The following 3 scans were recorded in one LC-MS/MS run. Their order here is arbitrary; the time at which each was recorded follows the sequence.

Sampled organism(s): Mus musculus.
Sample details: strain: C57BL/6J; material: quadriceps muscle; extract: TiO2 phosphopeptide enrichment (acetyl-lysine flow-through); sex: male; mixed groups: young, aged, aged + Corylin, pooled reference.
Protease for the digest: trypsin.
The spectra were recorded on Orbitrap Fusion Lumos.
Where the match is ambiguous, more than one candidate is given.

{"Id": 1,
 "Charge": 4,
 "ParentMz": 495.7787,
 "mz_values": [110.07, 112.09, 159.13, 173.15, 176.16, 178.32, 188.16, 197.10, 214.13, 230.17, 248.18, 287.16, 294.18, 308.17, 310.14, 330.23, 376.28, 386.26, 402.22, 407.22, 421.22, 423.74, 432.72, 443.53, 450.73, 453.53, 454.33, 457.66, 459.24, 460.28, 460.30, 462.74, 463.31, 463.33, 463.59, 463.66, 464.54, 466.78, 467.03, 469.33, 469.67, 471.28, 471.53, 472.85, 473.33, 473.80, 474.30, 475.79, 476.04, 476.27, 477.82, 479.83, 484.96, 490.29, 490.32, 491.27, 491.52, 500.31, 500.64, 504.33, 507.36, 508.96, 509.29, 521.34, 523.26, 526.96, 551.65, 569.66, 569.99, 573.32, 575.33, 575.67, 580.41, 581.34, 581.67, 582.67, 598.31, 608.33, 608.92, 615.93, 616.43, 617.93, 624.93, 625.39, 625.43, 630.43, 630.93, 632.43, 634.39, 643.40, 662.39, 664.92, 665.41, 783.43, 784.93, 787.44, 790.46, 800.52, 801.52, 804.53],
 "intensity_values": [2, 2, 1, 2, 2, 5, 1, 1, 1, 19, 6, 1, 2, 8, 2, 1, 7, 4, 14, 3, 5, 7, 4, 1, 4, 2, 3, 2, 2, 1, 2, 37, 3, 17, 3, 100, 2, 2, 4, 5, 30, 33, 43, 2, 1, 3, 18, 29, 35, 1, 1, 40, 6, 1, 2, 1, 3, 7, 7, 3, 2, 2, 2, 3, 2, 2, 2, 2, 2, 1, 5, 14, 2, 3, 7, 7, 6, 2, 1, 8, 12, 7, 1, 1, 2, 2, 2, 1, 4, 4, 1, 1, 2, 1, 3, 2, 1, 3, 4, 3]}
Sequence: [+229.1629]-GDGRPET[+79.9663]PK[+229.1629]QK[+229.1629] (99%)
Annotation: 376.28 y1 +K[+229.1629]; 504.33 y2 +Q; 479.83 y4^2 +PK[+229.1629]; 526.96 y9^3; 402.22 b2 +[+229.1629]-GD; 459.24 b3 +G; 308.17 b4^2 +R; 421.22 b6^2 +PE; 521.34 y5-H3PO4^2; 634.39 y7-H3PO4^2; 598.31 b4-NH3; 462.74 b7-H3PO4^2; 471.28 parent-H3PO4^4; 491.27 parent-H2O^4; 491.52 parent-NH3^4; 112.09 imm. R-NH3; 230.17 whole tag; 471.53 parent-H3PO4^4 isotope
Eluted at 19.6 min

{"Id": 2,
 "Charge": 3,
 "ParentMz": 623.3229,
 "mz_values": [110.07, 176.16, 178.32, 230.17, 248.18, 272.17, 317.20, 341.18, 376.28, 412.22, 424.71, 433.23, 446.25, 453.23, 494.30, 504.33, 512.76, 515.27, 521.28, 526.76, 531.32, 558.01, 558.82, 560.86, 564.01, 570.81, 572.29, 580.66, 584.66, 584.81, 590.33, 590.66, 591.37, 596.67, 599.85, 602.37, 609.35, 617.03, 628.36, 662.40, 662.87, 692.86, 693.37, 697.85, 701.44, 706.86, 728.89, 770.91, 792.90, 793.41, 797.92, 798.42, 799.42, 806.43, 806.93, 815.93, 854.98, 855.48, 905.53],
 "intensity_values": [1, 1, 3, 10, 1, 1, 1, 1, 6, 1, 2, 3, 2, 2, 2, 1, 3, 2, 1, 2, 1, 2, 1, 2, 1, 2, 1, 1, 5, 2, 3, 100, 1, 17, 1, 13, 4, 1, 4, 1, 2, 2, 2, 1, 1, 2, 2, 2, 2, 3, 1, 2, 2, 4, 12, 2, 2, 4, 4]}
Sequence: [+229.1629]-SES[+79.9663]GHRGFVPEK[+229.1629] (99%)
Annotation: 376.28 y1 +K[+229.1629]; 602.37 y3 +PE; 701.44 y4 +V; 905.53 y6 +GF; 531.32 y7^2 +R; 599.85 y8^2 +H; 628.36 y9^2 +G; 317.20 b1 +[+229.1629]-S; 446.25 b2 +E; 662.87 y10-H3PO4^2; 515.27 b3-H3PO4; 572.29 b4-H3PO4; 433.23 b6-H3PO4^2; 584.81 b9-H3PO4^2; 697.85 b11-H3PO4^2; 590.66 parent-H3PO4^3; 110.07 imm. H; 230.17 whole tag
Eluted at 31.4 min

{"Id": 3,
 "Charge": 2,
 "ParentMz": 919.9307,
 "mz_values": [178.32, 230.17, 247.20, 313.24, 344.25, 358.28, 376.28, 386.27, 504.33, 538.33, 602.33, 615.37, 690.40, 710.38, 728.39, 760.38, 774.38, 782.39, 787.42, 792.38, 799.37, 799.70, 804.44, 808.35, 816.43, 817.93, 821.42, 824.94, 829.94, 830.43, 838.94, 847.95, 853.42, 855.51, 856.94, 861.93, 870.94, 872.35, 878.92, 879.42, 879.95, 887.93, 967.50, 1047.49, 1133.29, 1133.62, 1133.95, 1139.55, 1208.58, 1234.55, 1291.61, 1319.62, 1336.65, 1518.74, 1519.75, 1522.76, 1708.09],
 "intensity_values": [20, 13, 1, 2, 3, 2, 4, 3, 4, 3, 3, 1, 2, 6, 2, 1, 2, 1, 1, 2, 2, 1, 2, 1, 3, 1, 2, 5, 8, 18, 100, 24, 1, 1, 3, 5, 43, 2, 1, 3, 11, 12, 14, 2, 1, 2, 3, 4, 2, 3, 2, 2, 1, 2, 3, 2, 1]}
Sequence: [+229.1629]-RM[+15.9949]S[+79.9663]GDYNGEQK[+229.1629] (99%)
Annotation: 376.28 y1 +K[+229.1629]; 504.33 y2 +Q; 690.40 y4 +GE; 804.44 y5 +N; 967.50 y6 +Y; 1139.55 y8 +GD; 386.27 b1 +[+229.1629]-R; 872.35 b5; 615.37 y3-H2O; 787.42 y5-NH3; 1208.58 y9-H3PO4; 602.33 b3-H3PO4; 774.38 b5-H3PO4; 808.35 b5-CH4SO; 358.28 a1; 870.94 parent-H3PO4^2; 887.93 parent-CH4SO^2; 230.17 whole tag
Eluted at 18.2 min